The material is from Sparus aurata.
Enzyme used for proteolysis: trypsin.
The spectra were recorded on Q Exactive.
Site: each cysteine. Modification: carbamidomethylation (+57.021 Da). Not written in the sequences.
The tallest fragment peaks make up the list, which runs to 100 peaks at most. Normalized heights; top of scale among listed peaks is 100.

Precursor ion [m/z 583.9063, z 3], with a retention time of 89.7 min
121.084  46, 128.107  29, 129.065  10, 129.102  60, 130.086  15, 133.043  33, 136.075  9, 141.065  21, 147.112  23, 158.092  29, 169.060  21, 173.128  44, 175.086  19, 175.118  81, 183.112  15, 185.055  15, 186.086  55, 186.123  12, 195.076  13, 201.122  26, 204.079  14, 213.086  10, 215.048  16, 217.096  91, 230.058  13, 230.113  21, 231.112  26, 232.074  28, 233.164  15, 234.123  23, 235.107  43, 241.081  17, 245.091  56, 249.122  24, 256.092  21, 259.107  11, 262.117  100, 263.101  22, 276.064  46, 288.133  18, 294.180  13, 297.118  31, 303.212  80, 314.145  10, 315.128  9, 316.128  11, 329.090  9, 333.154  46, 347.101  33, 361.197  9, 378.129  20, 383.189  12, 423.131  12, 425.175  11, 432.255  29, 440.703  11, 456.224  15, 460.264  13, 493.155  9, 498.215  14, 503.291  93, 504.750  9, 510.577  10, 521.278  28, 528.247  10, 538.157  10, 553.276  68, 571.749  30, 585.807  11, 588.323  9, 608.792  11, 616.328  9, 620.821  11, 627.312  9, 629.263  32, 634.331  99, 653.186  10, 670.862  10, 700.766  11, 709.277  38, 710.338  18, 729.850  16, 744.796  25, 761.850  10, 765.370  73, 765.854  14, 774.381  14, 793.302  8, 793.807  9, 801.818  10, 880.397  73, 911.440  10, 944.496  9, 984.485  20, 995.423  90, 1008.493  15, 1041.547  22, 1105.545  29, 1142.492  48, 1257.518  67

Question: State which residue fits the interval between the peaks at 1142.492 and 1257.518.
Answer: Gap: 115.026 | Match: aspartate (D) | Residue mass: 115.027

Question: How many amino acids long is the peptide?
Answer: 14 residues long.

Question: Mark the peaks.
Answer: 133.043 imm(C(cam)), 158.092 y1-NH3, 175.118 y1, 186.086 internal NA, 204.079 internal AC-CO, 232.074 internal AC, 234.123 a2, 235.107 internal DF-CO, 245.091 b2-NH3, 262.117 b2, 263.101 internal DF, 276.064 internal CD, 303.212 y2, 316.128 b3-NH3, 333.154 b3, 347.101 internal ACD, 378.129 internal DFD, 383.189 y6 2+, 423.131 internal CDF, 432.255 y3, 440.703 y7 2+, 493.155 internal DFDD, 498.215 y8 2+, 503.291 y4, 538.157 internal CDFD, 571.749 y9 2+, 629.263 y10 2+, 634.331 y5, 700.766 y11-NH3 2+, 709.277 y11 2+, 744.796 y12 2+, 765.370 y6, 793.302 y13-NH3 2+, 793.807 y13-NH3 2+ iso1, 801.818 y13 2+, 880.397 y7, 995.423 y8, 1142.492 y9, 1257.518 y10

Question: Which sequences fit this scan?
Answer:
- FNACDFDDMMAEKR - firm, 99%
Looks chimeric with: VTQGQEPPHFVSM[Oxidation]FK, 3+, precursor 583.29. Ions: 147.112 y1, 201.122 b2, 294.180 y2, 528.247 y4, 627.312 y5, 774.381 y6, 911.440 y7, 1008.493 y8, 1105.545 y9